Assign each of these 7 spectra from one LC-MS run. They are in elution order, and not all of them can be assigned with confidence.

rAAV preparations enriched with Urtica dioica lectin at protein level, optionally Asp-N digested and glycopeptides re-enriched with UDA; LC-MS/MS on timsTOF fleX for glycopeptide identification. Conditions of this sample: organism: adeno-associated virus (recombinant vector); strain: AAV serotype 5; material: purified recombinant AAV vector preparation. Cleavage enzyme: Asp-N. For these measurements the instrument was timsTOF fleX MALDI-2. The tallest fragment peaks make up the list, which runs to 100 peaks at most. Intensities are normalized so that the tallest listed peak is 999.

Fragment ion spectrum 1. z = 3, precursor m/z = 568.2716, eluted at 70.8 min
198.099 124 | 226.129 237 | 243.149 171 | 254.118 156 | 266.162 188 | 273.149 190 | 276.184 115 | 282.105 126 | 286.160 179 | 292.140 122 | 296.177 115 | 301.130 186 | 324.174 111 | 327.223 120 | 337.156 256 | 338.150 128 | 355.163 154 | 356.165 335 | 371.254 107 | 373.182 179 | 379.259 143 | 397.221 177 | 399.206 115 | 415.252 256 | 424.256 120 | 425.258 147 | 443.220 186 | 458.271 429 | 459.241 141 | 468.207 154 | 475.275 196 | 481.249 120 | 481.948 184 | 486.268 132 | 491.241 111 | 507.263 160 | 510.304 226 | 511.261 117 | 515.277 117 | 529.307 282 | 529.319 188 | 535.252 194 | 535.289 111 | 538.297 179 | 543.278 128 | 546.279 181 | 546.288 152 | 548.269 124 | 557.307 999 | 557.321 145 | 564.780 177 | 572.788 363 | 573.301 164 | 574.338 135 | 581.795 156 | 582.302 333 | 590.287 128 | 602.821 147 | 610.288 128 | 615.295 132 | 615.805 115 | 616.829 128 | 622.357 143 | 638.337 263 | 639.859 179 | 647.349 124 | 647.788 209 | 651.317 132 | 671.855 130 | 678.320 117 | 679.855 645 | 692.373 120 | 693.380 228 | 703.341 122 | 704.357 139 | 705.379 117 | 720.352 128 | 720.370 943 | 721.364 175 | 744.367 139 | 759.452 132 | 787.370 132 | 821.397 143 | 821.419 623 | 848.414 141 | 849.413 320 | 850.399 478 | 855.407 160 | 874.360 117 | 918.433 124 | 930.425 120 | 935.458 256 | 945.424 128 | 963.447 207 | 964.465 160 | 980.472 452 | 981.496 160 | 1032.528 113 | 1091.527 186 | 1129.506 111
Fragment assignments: b3 +DRT = 373.182, b4 +I = 486.268, b5 +A = 557.307, b6 +Y = 720.370, b7 +E = 849.413, b8 +N = 963.447, b9(2+) +K = 546.279, b10(2+) +A = 581.795, b11(2+) +L = 638.337, b6-NH3 = 703.341, b10-H2O(2+) = 572.788, a4 = 458.271, a5 = 529.307, a6 = 692.373, a7 = 821.419, a8 = 935.458, YENK internal = 535.252
ID: DRTIAYENKALM[+15.9949]LC[+45.9877] (good, 90%)

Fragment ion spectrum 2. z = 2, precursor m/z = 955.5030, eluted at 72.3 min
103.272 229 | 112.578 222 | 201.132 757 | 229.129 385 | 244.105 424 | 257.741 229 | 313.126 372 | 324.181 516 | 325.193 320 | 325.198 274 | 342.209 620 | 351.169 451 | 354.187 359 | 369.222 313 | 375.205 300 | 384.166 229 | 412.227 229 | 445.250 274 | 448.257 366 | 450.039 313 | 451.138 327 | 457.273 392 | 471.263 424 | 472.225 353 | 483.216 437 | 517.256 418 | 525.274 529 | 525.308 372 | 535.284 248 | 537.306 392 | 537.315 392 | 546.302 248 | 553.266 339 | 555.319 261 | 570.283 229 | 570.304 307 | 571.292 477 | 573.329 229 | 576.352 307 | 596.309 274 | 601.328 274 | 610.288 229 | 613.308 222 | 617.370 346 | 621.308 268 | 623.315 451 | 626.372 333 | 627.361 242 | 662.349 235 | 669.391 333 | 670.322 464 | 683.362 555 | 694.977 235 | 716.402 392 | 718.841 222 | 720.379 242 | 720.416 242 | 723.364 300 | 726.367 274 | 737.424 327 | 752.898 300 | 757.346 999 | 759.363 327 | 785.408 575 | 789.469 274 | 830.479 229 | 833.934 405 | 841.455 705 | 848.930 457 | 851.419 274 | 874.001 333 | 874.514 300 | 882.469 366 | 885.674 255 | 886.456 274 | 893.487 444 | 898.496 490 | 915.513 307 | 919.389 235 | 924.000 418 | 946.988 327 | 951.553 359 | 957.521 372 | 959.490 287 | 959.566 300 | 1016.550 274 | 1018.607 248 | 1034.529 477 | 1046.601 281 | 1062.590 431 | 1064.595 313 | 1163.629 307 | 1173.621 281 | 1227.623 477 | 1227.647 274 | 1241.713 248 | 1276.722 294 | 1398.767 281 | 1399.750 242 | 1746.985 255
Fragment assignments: y2 +FM[Oxidation] = 313.126, y3 +A = 384.166, y5 +TK = 613.308, y6 +G = 670.322, y7 +S = 757.346, y10(2+) +IAK = 535.284, y12 +GT = 1227.647, b3 +DLI = 342.209, b5 +NN = 570.283, b6 +L = 683.362, b8 +GT = 841.455, b14 = 1398.767, y4-CH4SO = 448.257, y13-NH3(2+) = 662.349, b5-NH3 = 553.266, b7-NH3 = 723.364, parent-NH3(2+) = 946.988
ID: DLINNLGTIAKSGTKAFM[Oxidation] (firm, 99%)
Mods: oxidation on M18
Bond coverage: 10 of 17

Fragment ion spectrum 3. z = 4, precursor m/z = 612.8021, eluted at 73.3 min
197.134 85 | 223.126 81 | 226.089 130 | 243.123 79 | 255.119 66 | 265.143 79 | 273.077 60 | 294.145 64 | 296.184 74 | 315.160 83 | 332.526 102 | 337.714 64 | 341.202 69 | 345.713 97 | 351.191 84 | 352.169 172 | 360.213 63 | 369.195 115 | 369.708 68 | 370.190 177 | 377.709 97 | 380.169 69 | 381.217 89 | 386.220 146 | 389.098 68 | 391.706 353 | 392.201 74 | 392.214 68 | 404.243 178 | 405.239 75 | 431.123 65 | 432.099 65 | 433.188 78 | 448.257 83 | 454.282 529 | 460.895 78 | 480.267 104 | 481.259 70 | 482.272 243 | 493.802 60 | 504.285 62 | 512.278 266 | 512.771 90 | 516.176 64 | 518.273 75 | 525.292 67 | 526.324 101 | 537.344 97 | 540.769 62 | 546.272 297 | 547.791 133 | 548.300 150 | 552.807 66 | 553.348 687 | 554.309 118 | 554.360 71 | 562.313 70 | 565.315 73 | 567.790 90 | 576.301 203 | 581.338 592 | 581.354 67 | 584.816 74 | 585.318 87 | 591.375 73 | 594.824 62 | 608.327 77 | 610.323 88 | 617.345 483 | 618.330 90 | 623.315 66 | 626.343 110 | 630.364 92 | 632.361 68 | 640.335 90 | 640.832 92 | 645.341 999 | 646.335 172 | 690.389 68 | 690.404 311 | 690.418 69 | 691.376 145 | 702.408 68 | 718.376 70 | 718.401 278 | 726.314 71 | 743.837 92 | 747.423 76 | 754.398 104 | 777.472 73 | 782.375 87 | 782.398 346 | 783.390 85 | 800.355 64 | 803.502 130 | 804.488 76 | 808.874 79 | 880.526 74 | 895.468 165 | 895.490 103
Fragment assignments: y2 +FW = 352.169, y3 +K = 480.267, y5 +GA = 608.327, b3 +M[+15.9949]RE = 433.188, b4 +I = 546.272, b5 +V = 645.341, b6 +H = 782.398, b6(2+) = 391.706, b7 +I = 895.490, b8(2+) +Q = 512.278, b9(2+) +A = 547.791, b10(2+) +G = 576.301, b11(2+) +Q = 640.335, b14(2+) +C[+45.9877]GN = 800.355, b4-CH4SO = 482.272, b6-CH4SO = 718.401, b10-NH3(2+) = 567.790, a5 = 617.345, b11(2+) iso1 = 640.832
ID: M[+15.9949]REIVHIQAGQC[+45.9877]GNQIGAKFW (tentative, 45%); alternatively M[+15.9949]REIVHLQAGQC[+45.9877]GNQIGAKFW (tentative, 45%)
I/L variants: identical fragment masses.

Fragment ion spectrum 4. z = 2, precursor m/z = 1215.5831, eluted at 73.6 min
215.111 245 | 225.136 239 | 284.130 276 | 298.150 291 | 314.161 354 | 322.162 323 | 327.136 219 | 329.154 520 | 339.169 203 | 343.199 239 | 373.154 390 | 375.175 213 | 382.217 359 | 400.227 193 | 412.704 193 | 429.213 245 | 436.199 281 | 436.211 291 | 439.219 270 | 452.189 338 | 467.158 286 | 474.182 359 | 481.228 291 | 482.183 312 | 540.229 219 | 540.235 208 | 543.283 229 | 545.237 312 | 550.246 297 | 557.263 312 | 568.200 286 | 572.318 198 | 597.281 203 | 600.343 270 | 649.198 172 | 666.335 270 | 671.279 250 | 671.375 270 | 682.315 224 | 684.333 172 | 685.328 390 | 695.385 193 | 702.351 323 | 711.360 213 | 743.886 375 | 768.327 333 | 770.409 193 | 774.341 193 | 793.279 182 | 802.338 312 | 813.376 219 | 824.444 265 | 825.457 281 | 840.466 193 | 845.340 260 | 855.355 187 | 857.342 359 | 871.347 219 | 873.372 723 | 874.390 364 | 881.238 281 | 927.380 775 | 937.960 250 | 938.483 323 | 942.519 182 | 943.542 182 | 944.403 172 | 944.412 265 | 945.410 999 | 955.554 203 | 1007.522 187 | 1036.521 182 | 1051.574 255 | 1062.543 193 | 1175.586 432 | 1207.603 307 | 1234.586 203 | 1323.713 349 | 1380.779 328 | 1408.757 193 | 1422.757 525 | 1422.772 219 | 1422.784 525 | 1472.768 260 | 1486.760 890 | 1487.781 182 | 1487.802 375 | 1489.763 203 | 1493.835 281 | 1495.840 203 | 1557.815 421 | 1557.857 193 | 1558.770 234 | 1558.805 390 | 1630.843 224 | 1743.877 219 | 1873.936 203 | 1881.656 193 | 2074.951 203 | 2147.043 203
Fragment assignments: y3 +NM[Oxidation]R = 436.199, y4 +N = 550.246, y13 = 1486.760, y13(2+) = 743.886, y14 +A = 1557.815, y17 +MNA = 1873.936, b5 = 557.263, b7 +MN = 802.338, b8 +A = 873.372, b9 +A = 944.412, y7-CH4SO = 840.466, y13-CH4SO = 1422.772, y14-H2O(2+) = 770.409, b5-NH3 = 540.229, b6-NH3 = 671.279, b8-H2O = 855.355, b9-NH3 = 927.380, a7 = 774.341, y14 iso1 = 1558.805
ID: DVNVEMNAAPGVDLTQLLNNM[Oxidation]R (fair, 70%)

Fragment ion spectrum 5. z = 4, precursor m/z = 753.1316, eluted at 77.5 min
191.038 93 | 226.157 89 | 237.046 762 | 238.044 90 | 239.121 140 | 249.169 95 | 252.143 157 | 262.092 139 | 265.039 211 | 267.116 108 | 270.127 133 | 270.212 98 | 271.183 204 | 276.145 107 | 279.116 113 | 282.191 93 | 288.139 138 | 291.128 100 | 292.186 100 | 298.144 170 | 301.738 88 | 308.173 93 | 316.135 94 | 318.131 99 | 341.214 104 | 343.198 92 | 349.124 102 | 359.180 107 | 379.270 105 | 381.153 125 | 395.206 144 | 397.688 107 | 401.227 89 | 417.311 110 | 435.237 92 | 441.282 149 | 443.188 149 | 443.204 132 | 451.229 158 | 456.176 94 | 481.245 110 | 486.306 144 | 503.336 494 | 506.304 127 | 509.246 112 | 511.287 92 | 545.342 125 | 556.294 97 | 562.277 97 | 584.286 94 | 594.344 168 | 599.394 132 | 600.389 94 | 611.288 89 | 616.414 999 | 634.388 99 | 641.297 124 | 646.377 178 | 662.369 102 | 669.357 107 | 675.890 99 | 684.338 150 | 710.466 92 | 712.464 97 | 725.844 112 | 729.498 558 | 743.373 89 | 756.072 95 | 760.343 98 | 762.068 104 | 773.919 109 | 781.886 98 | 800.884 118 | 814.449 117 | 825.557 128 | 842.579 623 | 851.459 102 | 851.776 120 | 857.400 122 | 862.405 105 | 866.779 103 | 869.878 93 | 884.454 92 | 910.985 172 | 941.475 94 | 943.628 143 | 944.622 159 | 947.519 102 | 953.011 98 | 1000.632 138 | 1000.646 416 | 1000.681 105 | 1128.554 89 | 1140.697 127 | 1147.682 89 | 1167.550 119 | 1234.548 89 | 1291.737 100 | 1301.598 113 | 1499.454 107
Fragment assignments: y4 = 503.336, y5 +I = 616.414, y6 +L = 729.498, y7 +L = 842.579, y8 +T = 943.628, y9 +G = 1000.646, y10 +M[+15.9949] = 1147.682, y12 +SG = 1291.737, y12(2+) = 646.377, y19(2+) = 910.985, y4-NH3 = 486.306, y5-NH3 = 599.394, y6-NH3 = 712.464, y7-NH3 = 825.557, y11-NH3(2+) = 594.344, y16-NH3(2+) = 773.919, QLT internal = 343.198, HSLG internal = 395.206
ID: DC[+45.9877]LQGFQLTHSLGGGTGSGM[+15.9949]GTLLISKIR (fair, 75%); alternatively DC[+45.9877]LQGFQLTHSLGGGTGSGM[+15.9949]GTLLLSKIR (speculative, 10%)
I/L variants: identical fragment masses.

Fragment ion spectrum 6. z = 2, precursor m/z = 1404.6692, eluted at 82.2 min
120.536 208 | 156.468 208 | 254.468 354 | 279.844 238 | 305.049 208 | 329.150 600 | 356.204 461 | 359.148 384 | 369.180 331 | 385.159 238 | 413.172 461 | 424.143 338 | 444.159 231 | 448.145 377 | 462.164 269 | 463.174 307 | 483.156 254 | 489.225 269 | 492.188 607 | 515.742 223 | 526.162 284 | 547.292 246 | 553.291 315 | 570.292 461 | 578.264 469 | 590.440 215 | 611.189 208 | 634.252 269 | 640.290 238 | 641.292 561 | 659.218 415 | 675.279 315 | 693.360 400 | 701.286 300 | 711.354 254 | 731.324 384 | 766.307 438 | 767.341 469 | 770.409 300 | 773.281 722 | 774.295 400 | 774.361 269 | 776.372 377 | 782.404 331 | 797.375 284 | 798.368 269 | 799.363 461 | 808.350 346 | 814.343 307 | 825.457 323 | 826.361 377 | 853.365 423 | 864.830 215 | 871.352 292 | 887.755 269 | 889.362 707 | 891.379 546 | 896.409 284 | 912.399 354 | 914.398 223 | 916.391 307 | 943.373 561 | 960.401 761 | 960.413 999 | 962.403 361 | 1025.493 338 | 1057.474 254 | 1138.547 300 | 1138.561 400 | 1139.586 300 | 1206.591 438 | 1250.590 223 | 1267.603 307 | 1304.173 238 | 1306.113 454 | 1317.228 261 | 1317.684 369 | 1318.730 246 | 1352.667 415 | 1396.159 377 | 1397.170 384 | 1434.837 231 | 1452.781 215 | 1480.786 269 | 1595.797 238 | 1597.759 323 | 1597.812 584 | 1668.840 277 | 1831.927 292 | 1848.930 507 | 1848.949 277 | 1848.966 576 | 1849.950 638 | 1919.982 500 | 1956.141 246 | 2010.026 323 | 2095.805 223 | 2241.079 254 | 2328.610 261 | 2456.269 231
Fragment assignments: y6 = 798.368, y7 +N = 912.399, y8 +L = 1025.493, y9 +L = 1138.561, y12 +LTQ = 1480.786, y13 +D = 1595.797, y16 +PGV = 1848.930, y17 +A = 1919.982, b3 +DVN = 329.150, b8 = 889.362, b9 +A = 960.413, b10 +P = 1057.474, b22(2+) = 1206.591, y16-NH3 = 1831.927, b8-H2O = 871.352, b9-NH3 = 943.373, parent-NH3(2+) = 1396.159, PGVD internal = 369.180, NMRS internal = 489.225
ID: DVNVEM[Oxidation]NAAPGVDLTQLLNNMRSQY (good, 90%)
Mods: oxidation on M6
Bond coverage: 11 of 24

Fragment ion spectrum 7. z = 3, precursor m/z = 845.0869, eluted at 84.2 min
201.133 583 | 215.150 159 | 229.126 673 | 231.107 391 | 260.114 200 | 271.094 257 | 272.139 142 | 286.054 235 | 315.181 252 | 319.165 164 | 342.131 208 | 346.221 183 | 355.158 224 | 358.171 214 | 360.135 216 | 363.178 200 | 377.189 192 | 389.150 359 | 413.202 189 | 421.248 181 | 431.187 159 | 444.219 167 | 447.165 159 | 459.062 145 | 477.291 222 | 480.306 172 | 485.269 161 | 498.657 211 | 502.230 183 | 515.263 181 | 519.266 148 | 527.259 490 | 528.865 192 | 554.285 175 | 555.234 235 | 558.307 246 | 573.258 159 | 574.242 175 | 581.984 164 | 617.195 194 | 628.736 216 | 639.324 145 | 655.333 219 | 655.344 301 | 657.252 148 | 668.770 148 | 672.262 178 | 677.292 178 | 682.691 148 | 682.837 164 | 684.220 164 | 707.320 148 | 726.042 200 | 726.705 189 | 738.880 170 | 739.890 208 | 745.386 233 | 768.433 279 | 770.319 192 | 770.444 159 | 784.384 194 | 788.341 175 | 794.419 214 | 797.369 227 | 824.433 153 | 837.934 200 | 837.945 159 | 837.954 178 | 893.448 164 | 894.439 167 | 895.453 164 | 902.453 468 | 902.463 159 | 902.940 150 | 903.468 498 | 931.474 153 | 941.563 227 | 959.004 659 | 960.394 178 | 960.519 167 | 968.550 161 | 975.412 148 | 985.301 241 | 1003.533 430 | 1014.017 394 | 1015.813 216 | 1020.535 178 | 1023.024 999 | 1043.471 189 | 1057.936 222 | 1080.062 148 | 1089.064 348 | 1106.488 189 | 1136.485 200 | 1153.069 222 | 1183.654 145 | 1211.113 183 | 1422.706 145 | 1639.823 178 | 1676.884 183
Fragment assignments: y4 = 527.259, y5 +K = 655.344, y6 +L = 768.433, y9(2+) +LAY = 558.307, y13(2+) = 794.419, y14(2+) +S = 837.934, y15(2+) +E = 902.463, y16(2+) +I = 959.004, y17(2+) +Q = 1023.024, y19(2+) +EM = 1153.069, y15-H2O(2+) = 893.448, y17-H2O(2+) = 1014.017
ID: DLEMQIESLTEELAYLKKNHE (firm, 99%)
Mods: none
Bond coverage: 10 of 20